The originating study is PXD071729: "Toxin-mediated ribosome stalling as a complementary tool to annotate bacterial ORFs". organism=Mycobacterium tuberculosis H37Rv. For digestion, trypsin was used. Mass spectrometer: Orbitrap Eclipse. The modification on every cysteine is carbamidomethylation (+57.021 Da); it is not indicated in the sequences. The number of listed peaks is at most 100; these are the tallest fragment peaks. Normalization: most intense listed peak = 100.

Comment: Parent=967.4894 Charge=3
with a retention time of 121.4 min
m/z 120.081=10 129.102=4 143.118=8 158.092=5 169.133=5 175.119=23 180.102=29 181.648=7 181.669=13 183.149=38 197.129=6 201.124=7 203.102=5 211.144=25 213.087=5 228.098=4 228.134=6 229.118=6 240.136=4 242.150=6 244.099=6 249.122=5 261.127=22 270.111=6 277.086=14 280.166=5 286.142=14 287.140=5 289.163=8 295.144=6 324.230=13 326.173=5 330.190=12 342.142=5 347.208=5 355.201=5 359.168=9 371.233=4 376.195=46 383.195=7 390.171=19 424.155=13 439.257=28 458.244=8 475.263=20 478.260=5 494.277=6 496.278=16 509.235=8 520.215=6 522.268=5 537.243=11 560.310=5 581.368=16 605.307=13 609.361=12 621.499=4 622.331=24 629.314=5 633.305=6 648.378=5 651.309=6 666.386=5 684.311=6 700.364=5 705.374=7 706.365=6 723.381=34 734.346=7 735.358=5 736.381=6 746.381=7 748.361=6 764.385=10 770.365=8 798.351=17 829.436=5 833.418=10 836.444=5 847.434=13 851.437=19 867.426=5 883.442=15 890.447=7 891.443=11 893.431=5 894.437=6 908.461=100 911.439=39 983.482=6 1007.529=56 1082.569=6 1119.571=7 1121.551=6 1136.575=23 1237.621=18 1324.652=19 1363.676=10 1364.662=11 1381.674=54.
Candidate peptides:
#1 LM[Oxidation]EFFGGIPILDGIGSTEVGQTFVSNR [99%]
Chemical formula: C130H202N32O41S
Intensity explained: 70%
Protein match: p-hydroxybenzoic acid--AMP ligase FadD22 (fadD22, P9WQ61)
Location: 280-306
Precursor neutral mass: 2899.446 Da
Residues whose order the peaks leave open: L1-M2, P9-I10, L11-I14
Assignments: 120.081 is Imm-F; 158.092 is y1-NH3+; 175.119 is y1+; 183.149 is int. IP-CO; 197.129 is b2-CH4SO+; 201.124 is int. LD-CO; 211.144 is int. IP; 228.134 is int. GGI; 229.118 is int. LD; 249.122 is int. TF; 261.127 is b2+; 277.086 is int. M[Oxidation]E; 286.142 is int. LDG; 289.163 is y2+; 295.144 is int. FF; 324.230 is int. IPI; 326.173 is b3-CH4SO+; 359.168 is y3-NH3+; 376.195 is y3+; 390.171 is b3+; 424.155 is int. M[Oxidation]EF; 439.257 is int. PILD; 475.263 is y4+; 496.278 is int. PILDG; 537.243 is b4+; 605.307 is y5-NH3+; 609.361 is int. PILDGI; 622.331 is y5+; 684.311 is b5+; 705.374 is y6-H2O+; 723.381 is y6+; 798.351 is b7+; 847.434 is b8-CH4SO+; 851.437 is y7+; 883.442 is a8+; 890.447 is y17++; 891.443 is y8-NH3+; 893.431 is b8-H2O+; 908.461 is y8+; 911.439 is b8+; 1007.529 is y9+; 1136.575 is y10+; 1237.621 is y11+; 1324.652 is y12+; 1381.674 is y13+